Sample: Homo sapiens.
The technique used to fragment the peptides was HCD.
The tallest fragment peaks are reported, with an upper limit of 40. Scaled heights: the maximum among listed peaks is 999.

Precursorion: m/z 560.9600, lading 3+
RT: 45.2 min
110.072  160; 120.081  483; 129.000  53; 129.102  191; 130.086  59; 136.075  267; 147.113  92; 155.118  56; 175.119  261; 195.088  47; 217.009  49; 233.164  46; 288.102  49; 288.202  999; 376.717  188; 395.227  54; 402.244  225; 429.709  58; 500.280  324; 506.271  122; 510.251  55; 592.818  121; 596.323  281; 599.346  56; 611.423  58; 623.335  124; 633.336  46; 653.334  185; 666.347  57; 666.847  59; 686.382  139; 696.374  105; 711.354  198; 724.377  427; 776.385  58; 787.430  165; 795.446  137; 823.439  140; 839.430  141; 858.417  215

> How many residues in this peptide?
Residues: 15.

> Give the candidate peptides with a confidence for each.
RVSYFAVFDGHGGIR
Probability correct: 0.90

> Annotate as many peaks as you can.
110.072 = H immonium | 120.081 = b2-NH3²⁺ | 136.075 = Y immonium | 175.119 = y1 | 195.088 = int(GH) | 288.202 = y2 | 402.244 = y4 | 429.709 = y8²⁺ | 506.271 = b4 | 596.323 = y6 | 653.334 = b5 | 711.354 = y7 | 724.377 = b6 | 795.446 = a7 | 823.439 = b7 | 858.417 = y8